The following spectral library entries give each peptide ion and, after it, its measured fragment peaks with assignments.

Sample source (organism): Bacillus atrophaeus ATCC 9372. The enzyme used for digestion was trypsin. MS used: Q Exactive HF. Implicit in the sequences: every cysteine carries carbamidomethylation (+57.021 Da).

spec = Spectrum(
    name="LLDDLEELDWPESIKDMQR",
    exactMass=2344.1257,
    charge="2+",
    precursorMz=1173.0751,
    peaks=[(175.119, 9, "y1+"), (199.180, 10, "a2+"), (227.175, 7, "b2+"), (229.117, 9, "int(LD)"), (344.143, 17, "int(LDD)"), (358.161, 6, "int(DLE)"), (434.215, 19, "y3+"), (457.227, 18, "b4+"), (473.186, 6, "int(DDLE)"), (542.319, 8, "a5+"), (549.242, 13, "y4+"), (570.308, 7, "b5+"), (586.263, 7), (600.286, 8), (677.334, 15, "y5+"), (699.348, 11, "b6+"), (715.311, 13), (790.415, 6, "y6+"), (800.389, 7), (828.393, 20, "b7+"), (877.449, 11, "y7+"), (941.471, 6, "b8+"), (1056.504, 24, "b9+"), (1103.550, 100, "y9+"), (1155.563, 6), (1164.546, 10, "parent-NH3++"), (1208.648, 6), (1242.598, 6, "b10+"), (1272.611, 6, "y10-NH3+"), (1289.628, 72, "y10+"), (1323.638, 7), (1372.792, 7), (1404.648, 38, "y11+"), (1406.643, 13), (1469.721, 8), (1470.723, 8), (1517.708, 17, "y12+"), (1598.752, 8), (1646.750, 18, "y13+"), (1775.788, 17, "y14+")]
)
Confidence: near certain

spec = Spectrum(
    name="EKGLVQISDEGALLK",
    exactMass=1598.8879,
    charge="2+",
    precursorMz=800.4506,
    peaks=[(110.071, 24), (129.102, 100, "y1-H2O+"), (130.086, 13, "y1-NH3+"), (147.112, 29, "y1+"), (175.119, 14), (185.164, 22), (187.144, 43), (215.139, 16), (240.133, 45, "b2-H2O+"), (246.155, 12), (258.144, 22, "b2+"), (260.196, 21, "y2+"), (410.237, 18, "b4-H2O+"), (481.309, 14), (501.339, 16, "y5+"), (542.317, 20), (630.380, 14, "y6+"), (632.281, 12), (679.809, 12), (680.371, 24), (702.375, 13), (721.848, 16), (743.859, 29), (791.439, 25, "parent-H2O++"), (832.438, 47, "y8+"), (945.522, 40, "y9+"), (976.514, 13), (1012.410, 24), (1029.446, 12), (1040.521, 12), (1056.554, 37, "y10-NH3+"), (1073.574, 41, "y10+"), (1084.624, 13), (1089.592, 12), (1102.529, 13), (1172.646, 44, "y11+"), (1197.635, 15), (1262.546, 13), (1263.556, 13), (1342.750, 37, "y13+")]
)
Confidence: near certain

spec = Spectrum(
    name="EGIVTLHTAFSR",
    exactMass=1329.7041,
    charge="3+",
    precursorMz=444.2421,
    peaks=[(102.055, 8, "a1+"), (110.071, 31, "H immonium"), (116.070, 40), (129.102, 11), (136.075, 11), (143.117, 9), (167.055, 12), (169.061, 10, "b2-H2O+"), (175.119, 13, "y1+"), (185.164, 8), (187.144, 23), (199.180, 16), (251.150, 10), (254.149, 18), (341.016, 13), (347.201, 9), (350.678, 42, "y6-H2O++"), (352.196, 11, "int(TLH)"), (359.027, 100), (359.684, 53, "y6++"), (373.237, 15), (407.223, 10, "y7-H2O++"), (416.227, 8, "y7++"), (418.240, 28), (429.089, 9), (457.743, 16, "y8-H2O++"), (466.750, 28, "y8++"), (480.256, 20, "y4+"), (497.317, 8), (516.285, 14, "y9++"), (517.308, 41), (581.303, 56, "y5+"), (610.402, 13), (646.374, 15), (662.359, 25), (699.402, 12), (718.360, 31, "y6+"), (745.469, 18), (773.466, 29), (775.443, 11)]
)
Confidence: near certain

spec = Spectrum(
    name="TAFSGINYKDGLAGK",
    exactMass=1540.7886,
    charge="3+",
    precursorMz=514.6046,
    peaks=[(110.072, 6), (120.081, 57, "F immonium"), (129.102, 55, "y1-H2O+"), (130.086, 5, "y1-NH3+"), (136.075, 19, "Y immonium"), (143.117, 12), (145.097, 100, "a2+"), (147.113, 11, "y1+"), (162.091, 5), (173.092, 41, "b2+"), (175.119, 8), (186.122, 9, "y2-H2O+"), (191.118, 6), (204.134, 19, "y2+"), (207.113, 10, "int(FS-CO)"), (235.108, 5, "int(FS)"), (258.144, 6, "y3-NH3+"), (274.118, 13, "int(FSG-H2O)"), (275.170, 14, "y3+"), (288.203, 5), (292.129, 7, "int(FSG)"), (355.202, 5), (377.217, 8), (425.260, 6), (445.277, 13, "y5+"), (483.253, 8, "y9++"), (560.303, 16, "y6+"), (568.307, 19, "y11++"), (602.815, 6, "y12-H2O++"), (611.824, 40, "y12++"), (676.360, 5), (685.357, 40, "y13++"), (688.397, 16, "y7+"), (708.394, 11), (709.395, 12), (831.475, 7), (851.461, 17, "y8+"), (948.490, 9), (965.502, 30, "y9+"), (1135.596, 6)]
)
Confidence: near certain